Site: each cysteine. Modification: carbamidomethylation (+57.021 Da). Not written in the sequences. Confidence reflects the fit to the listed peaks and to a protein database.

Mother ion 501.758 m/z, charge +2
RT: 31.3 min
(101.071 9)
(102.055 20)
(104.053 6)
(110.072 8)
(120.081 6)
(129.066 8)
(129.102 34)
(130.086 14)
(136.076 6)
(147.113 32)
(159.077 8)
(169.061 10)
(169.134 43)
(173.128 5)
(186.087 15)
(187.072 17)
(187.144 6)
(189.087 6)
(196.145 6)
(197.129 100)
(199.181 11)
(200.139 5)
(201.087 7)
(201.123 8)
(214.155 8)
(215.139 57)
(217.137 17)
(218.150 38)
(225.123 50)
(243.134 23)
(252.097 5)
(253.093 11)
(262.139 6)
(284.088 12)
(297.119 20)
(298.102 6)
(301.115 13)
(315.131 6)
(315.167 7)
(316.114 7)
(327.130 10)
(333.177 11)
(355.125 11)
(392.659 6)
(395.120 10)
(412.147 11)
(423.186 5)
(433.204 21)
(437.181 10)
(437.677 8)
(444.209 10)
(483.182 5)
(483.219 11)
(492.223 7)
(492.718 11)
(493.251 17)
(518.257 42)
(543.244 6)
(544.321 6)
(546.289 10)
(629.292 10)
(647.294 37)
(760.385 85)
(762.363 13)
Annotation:
y1	147.113
y2	218.150
y3	333.177
y5	518.257
y6	647.294
y7	760.385
b2	243.134
y1-18	129.102
y1-17	130.086
y2-18	200.139
y2-17	201.123
y3-18	315.167
y4-17	444.209
y6-18	629.292
b2-18	225.123
a1	102.055
a2	215.139
prec-17^2+	493.251
internal EG-28	159.077
internal EG-18	169.061
internal GQ	186.087
internal EG	187.072
internal EGQ-18	297.119
internal GQD	301.115
internal EGQ	315.131
immonium Q	101.071
Hits:
#1 [Acetyl]-SLLEGQDAK: 99%
Chemical formula: C42H71N11O17
Calculated monoisotopic mass: 1001.5029 Da
Share of listed intensity explained: 57%
Bonds covered: 6 of 8
Residues whose order the peaks leave open: S1-L2, G5-Q6

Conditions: Organism(s): Homo sapiens. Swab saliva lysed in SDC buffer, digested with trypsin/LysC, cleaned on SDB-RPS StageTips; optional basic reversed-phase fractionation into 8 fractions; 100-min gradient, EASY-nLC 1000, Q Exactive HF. Proteolysis was carried out with trypsin. Fragmented by HCD.